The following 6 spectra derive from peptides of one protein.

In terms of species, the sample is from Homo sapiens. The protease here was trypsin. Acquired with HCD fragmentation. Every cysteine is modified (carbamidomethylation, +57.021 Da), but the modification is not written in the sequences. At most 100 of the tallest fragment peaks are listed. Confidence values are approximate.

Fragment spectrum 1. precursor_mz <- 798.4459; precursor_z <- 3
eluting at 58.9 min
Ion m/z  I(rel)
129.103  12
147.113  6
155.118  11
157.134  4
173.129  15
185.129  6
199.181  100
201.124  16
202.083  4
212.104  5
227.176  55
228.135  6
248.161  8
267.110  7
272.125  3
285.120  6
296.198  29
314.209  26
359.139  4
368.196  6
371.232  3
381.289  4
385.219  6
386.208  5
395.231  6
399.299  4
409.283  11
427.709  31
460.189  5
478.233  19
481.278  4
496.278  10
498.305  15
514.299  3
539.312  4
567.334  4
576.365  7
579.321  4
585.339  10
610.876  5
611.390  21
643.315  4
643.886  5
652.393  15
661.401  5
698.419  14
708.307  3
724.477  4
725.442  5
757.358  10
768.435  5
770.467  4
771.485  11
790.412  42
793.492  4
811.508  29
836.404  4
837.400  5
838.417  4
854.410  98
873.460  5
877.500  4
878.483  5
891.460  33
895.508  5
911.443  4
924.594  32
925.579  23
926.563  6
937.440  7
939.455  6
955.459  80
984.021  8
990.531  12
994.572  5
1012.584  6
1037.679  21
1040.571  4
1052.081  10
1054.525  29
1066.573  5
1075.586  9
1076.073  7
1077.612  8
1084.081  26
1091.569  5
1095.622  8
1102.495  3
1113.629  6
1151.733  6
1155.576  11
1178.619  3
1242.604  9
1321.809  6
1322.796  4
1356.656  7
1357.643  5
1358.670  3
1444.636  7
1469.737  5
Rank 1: IISIGGAKAIINSTVTPNM[Oxidation]TFTK
Confidence: very strong, 99%
Other candidates: nothing close
Fragment matches:
129.103 y1-H2O
147.113 y1
157.134 internal AI-CO
173.129 internal IS-CO
185.129 internal AI
199.181 a2
201.124 internal IS
202.083 internal NS
212.104 internal PN
227.176 b2
228.135 internal IN
248.161 y2
296.198 b3-H2O
314.209 b3
359.139 internal PNM[Oxidation]
371.232 internal ISIG
395.231 y3
409.283 b4-H2O
427.709 y7 2+
460.189 internal TPNM[Oxidation]
478.233 y8 2+
496.278 y4
576.365 b12 2+
610.876 b13-H2O 2+
643.315 y5
661.401 b14-H2O 2+
708.307 internal PNM[Oxidation]TFT
757.358 y6
770.467 b16 2+
790.412 y7-CH4SO
793.492 b9-H2O
811.508 b9
836.404 y7-H2O
854.410 y7
891.460 y8-CH4SO
924.594 b10
955.459 y8
984.021 y19 2+
990.531 y9-CH4SO
1037.679 b11
1040.571 y20 2+
1052.081 y21-CH4SO 2+
1054.525 y9
1084.081 y21 2+
1155.576 y10
1242.604 y11
1356.656 y12
1469.737 y13

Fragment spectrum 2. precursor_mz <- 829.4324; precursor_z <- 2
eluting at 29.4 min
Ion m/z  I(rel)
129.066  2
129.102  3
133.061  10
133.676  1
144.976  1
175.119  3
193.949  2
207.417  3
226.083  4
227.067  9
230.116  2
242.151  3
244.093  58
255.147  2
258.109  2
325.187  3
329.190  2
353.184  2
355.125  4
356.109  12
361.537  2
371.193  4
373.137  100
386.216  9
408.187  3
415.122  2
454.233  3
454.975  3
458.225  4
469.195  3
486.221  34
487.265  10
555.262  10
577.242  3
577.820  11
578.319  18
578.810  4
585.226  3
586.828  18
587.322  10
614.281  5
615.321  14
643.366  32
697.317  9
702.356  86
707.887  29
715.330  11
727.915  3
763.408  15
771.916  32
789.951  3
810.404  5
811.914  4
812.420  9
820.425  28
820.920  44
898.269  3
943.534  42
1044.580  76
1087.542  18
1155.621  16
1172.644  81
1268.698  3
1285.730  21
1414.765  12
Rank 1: DQEIQTLKSQTGGPR
Confidence: very strong, 99%
Other candidates: nothing close
Fragment matches:
175.119 y1
226.083 b2-H2O
227.067 b2-NH3
230.116 internal QT
242.151 internal IQ
244.093 b2
255.147 y2-NH3
258.109 internal QE
329.190 y3
353.184 internal QEI-H2O
355.125 b3-H2O
356.109 b3-NH3
371.193 internal QEI
373.137 b3
386.216 y4
458.225 a4
469.195 b4-NH3
486.221 b4
487.265 y5
577.820 y11-H2O 2+
578.319 y11-NH3 2+
586.828 y11 2+
614.281 b5
615.321 y6
643.366 y12 2+
697.317 b6-H2O
702.356 y7
707.887 y13 2+
715.330 b6
763.408 y14-NH3 2+
771.916 y14 2+
810.404 b7-H2O
820.425 p-H2O 2+
820.920 p-NH3 2+
943.534 y9
1044.580 y10
1155.621 y11-NH3
1172.644 y11
1268.698 y12-NH3
1285.730 y12
1414.765 y13

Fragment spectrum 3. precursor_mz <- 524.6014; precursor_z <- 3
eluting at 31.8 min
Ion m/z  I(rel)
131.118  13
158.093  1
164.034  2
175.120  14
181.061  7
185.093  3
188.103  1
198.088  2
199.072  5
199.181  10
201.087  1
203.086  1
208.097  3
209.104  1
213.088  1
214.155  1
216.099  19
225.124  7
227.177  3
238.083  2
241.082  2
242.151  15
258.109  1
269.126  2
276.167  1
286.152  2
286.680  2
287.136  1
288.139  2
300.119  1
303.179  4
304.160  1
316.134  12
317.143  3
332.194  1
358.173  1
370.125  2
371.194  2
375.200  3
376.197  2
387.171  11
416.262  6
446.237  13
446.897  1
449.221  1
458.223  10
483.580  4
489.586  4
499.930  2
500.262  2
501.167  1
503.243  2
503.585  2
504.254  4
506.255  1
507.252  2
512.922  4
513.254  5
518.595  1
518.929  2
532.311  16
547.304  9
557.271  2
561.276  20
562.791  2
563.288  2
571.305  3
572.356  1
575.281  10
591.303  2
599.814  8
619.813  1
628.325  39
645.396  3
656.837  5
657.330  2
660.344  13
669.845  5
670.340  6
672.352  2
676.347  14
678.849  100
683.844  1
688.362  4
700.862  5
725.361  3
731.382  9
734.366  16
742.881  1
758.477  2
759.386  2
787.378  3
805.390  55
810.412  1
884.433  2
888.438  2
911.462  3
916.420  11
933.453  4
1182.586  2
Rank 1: SQTGGPREALEAAER
Confidence: very strong, 99%
Other candidates: nothing close
Fragment matches:
158.093 y1-NH3
175.120 y1
188.103 y3 2+
198.088 b2-H2O
199.072 b2-NH3
201.087 internal EA
216.099 b2
286.152 y2-H2O
287.136 y2-NH3
288.139 y5 2+
300.119 b3-NH3
304.160 y2
317.143 b3
358.173 y3-NH3
371.194 y7-H2O 2+
375.200 y3
446.237 y4
518.595 p-H2O 3+
518.929 p-NH3 3+
557.271 y5-H2O
562.791 y10-NH3 2+
563.288 y10-NH3 2+ M+1
571.305 y10 2+
575.281 y5
591.303 y11-NH3 2+
599.814 y11 2+
619.813 y12-NH3 2+
628.325 y12 2+
669.845 y13-H2O 2+
678.849 y13 2+
688.362 y6
734.366 y14-NH3 2+
742.881 y14 2+
884.433 b9
888.438 y8

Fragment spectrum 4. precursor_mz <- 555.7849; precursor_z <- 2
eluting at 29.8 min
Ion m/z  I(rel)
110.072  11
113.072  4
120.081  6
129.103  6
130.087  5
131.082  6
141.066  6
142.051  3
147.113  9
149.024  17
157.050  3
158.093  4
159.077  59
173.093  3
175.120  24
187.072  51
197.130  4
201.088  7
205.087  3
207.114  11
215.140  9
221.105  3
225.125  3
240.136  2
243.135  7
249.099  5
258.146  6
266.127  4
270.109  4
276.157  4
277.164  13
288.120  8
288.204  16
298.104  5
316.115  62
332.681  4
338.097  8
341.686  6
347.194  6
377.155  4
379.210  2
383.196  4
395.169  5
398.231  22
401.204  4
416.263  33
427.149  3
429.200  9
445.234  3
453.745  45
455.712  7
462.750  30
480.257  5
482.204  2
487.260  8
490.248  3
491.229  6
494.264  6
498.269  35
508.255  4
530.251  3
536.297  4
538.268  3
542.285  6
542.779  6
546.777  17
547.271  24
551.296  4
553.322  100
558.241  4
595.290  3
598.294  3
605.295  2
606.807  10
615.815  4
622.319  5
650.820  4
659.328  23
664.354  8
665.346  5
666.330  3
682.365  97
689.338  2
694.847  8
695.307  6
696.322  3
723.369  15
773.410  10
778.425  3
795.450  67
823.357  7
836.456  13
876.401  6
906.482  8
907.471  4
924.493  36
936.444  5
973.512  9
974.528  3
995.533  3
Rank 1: N[Deamidated]AELEHQLR
Confidence: very strong, 99%
Other candidates: nothing close
Fragment matches:
110.072 imm. H
158.093 y1-NH3
159.077 a2
173.093 internal AE-CO
175.120 y1
187.072 b2
201.088 internal AE
215.140 internal EL-CO
225.125 internal EL-H2O
243.135 internal EL
266.127 internal HQ
277.164 y4 2+
288.120 a3
288.204 y2
298.104 b3-H2O
316.115 b3
332.681 y5-H2O 2+
341.686 y5 2+
379.210 internal HQL
395.169 internal EHQ
398.231 y6 2+
401.204 a4
416.263 y3
429.200 b4
453.745 y7-H2O 2+
462.750 y7 2+
498.269 y8 2+
508.255 internal LEHQ
530.251 a5
536.297 y4-NH3
546.777 p-H2O 2+
547.271 p-NH3 2+
553.322 y4
558.241 b5
664.354 y5-H2O
682.365 y5
695.307 b6
778.425 y6-NH3
795.450 y6
823.357 b7
906.482 y7-H2O
907.471 y7-NH3
924.493 y7
936.444 b8
995.533 y8

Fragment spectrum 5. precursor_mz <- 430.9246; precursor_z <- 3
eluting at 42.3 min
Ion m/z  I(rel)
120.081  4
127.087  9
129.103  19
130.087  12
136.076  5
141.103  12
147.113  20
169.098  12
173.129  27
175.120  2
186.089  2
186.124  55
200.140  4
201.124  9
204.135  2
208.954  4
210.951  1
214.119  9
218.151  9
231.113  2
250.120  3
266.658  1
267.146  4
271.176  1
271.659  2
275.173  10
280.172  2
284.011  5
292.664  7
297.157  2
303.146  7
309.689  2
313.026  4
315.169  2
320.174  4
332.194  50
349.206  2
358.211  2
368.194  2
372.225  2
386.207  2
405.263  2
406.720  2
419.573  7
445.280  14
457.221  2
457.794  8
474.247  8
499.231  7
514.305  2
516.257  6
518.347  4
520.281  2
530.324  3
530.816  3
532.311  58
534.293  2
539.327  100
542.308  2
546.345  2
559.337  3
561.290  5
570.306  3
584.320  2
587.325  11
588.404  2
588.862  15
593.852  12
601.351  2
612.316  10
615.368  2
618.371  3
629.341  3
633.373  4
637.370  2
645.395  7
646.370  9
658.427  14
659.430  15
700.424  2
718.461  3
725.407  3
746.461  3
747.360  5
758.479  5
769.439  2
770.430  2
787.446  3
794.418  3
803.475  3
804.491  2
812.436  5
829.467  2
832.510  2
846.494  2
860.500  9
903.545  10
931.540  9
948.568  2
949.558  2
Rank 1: NVYRIISIGGAK
Confidence: very strong, 99%
Other candidates: nothing close
Fragment matches:
129.103 y1-H2O
130.087 y1-NH3
136.076 imm. Y
147.113 y1
186.089 internal GGA
186.124 a2
200.140 y2-H2O
201.124 y2-NH3
214.119 b2
218.151 y2
266.658 y6 2+
267.146 b4 2+
275.173 y3
315.169 y4-NH3
320.174 internal YR
332.194 y4
445.280 y5
457.794 y9 2+
514.305 y6-H2O
516.257 b4-NH3
530.324 y10-H2O 2+
530.816 y10-NH3 2+
532.311 y6
539.327 y10 2+
546.345 internal YRII
588.862 y11 2+
618.371 a5
629.341 b5-NH3
645.395 y7
646.370 b5
758.479 y8
829.467 b7-NH3
846.494 b7

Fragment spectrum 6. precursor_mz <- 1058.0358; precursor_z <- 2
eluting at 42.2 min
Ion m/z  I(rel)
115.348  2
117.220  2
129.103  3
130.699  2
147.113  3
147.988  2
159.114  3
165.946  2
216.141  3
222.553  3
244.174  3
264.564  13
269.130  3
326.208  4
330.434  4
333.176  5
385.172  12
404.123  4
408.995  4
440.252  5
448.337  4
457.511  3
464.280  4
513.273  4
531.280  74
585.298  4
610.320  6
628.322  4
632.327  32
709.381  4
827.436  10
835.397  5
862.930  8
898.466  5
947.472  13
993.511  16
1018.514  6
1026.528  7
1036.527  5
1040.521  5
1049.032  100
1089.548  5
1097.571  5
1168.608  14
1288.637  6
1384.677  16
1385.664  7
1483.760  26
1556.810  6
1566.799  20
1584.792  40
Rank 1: Q[Deamidated]RVAELEAQAASEVTPTGEK
Confidence: very strong, 99%
Other candidates: nothing close
Fragment matches:
129.103 y1-H2O
147.113 y1
269.130 b2-NH3
333.176 y3
385.172 internal PTGE
513.273 y5-H2O
531.280 y5
585.298 b5
628.322 b12 2+
632.327 y6
827.436 b7
898.466 b8
947.472 y9
993.511 y19 2+
1018.514 y10
1026.528 b9
1049.032 p-H2O 2+
1089.548 y11
1097.571 b10
1168.608 b11
1288.637 y13
1384.677 b13
1483.760 b14
1566.799 b15-H2O
1584.792 b15

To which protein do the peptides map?
Homer protein homolog 3 (HOMER3, Q9NSC5).

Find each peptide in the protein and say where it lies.
NVYRIISIGGAK (46-57), IISIGGAKAIINSTVTPNMTFTK (50-72), QRVAELEAQAASEVTPTGEK (229-248), DQEIQTLKSQTGGPR (268-282), SQTGGPREALEAAER (276-290), NAELEHQLR (304-312).

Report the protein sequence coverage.
79 of 361 residues, which is 22%.